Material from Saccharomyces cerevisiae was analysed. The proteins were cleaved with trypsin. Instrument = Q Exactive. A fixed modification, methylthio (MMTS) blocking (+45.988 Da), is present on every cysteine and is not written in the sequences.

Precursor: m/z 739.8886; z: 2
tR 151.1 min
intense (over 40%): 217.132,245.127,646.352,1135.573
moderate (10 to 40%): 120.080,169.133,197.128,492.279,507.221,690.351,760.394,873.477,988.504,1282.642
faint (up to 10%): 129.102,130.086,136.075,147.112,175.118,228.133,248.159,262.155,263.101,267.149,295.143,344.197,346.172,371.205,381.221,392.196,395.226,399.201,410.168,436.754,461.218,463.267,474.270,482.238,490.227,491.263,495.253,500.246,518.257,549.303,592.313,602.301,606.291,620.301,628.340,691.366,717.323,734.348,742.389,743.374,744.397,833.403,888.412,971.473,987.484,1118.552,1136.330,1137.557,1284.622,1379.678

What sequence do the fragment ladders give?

Charge 2+ and m/z 739.8886 put the neutral mass of the precursor at 1477.763 Da.

y-ion series, C-terminus onward, starting at 19.018 (water plus a proton):
y1 147.112: +128.094 = K
y2 248.159: +101.047 = T
y3 395.226: +147.067 = F
y4 492.279: +97.053 = P
y5 549.303: +57.024 = G
y6 646.352: +97.049 = P
y7 760.394: +114.042 = N
y8 873.477: +113.083 = L/I
y9 988.504: +115.027 = D
y10 1135.573: +147.069 = F
y11 1282.642: +147.069 = F
The gap from the last y ion to the whole peptide (MH+) is 196.13, which corresponds to a mass that would fit P + V

b series read N-terminus first; origin at a proton (1.007):
b2 197.128: +196.121 = a mass that would fit P + V
b3 344.197: +147.069 = F
b4 491.263: +147.066 = F
b5 606.291: +115.028 = D
b? 987.484: +381.193 = residues left unassigned

Result: <196.121>FFDLNPGPFTK, incomplete where a mass is shown. Any L could be I.

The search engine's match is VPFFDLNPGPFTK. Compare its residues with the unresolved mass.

VP accounts for the 196.121 gap (calc. 196.121).
The peptide's calculated mass is 1477.761 Da.

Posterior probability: 0.99
Labelled peaks:
646.352,y6
1135.573,y10
217.132,internal-PF-CO
245.127,internal-PF
120.080,immonium F
197.128,b2
1282.642,y11
988.504,y9
169.133,a2
760.394,y7
492.279,y4
507.221,internal-PFFD
873.477,y8
690.351,y12 2+
344.197,b3
248.159,y2
549.303,y5
392.196,internal-PFF
734.348,internal-PFFDLN
628.340,y6-H2O
129.102,y1-H2O
147.112,y1
620.301,internal-PFFDL
410.168,internal-FFD
743.374,y7-NH3
267.149,internal-FF-CO
500.246,internal-PGPFT
463.267,a4
130.086,y1-NH3
399.201,internal-PGPF
606.291,b5
491.263,b4
1118.552,y10-NH3
971.473,y9-NH3
263.101,internal-FD
742.389,y7-H2O
987.484,b9
395.226,y3
295.143,internal-FF
228.133,internal-LN
474.270,y4-H2O
346.172,internal-PFT
490.227,internal-FDLN